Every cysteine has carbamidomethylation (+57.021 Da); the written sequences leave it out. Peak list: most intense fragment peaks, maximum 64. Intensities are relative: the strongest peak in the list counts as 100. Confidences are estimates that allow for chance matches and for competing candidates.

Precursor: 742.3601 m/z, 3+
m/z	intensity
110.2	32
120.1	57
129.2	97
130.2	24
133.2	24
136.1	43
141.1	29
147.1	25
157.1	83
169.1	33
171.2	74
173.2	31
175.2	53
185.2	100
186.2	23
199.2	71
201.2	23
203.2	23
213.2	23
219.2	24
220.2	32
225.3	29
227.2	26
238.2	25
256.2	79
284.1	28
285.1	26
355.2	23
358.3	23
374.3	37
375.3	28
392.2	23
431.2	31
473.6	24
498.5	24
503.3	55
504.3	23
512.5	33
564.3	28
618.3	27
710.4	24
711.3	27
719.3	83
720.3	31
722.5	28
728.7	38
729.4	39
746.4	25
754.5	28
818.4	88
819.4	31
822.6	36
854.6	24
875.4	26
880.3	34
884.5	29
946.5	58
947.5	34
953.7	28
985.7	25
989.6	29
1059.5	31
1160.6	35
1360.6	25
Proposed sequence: SPAFDSIM(+15.99)AETLKVTDEAQR 99%
Modifications: oxidation on M8
Theoretical neutral mass: 2224.0682 Da
Precursor mass error: -4.4 ppm
Explained intensity: 43%
Source protein: Periplasmic oligopeptide-binding protein OppA (oppA, P23843)
Position in protein: 469-488
Species: Escherichia coli
Precursor neutral mass: 2224.058 Da
Fragment ions: imm(F) 120.1, a2 or y1-H2O 157.1, y1 175.2, b2 185.2, b3-H2O 238.2, b3 256.2, y3 374.3, y4 503.3, y4 M+1 504.3, y5 618.3, y6 719.3, y6 M+1 720.3, y13++ 754.5, y7 818.4, y7 M+1 819.4, y15++ 854.6, y8 946.5, y8 M+1 947.5, y17++ 985.7, y9 1059.5, y10 1160.6, y12 1360.6

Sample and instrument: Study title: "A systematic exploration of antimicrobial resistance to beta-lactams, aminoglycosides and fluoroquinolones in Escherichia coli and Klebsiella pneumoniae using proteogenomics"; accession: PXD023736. This one is from Escherichia coli. Experimental condition: material: cell pellet; medium: Mueller-Hinton II broth; time: overnight culture. The digestion used trypsin. The spectra come from Orbitrap Fusion Lumos, and fragmentation was by HCD. Fragment masses are of low resolution, good to about 0.5 m/z.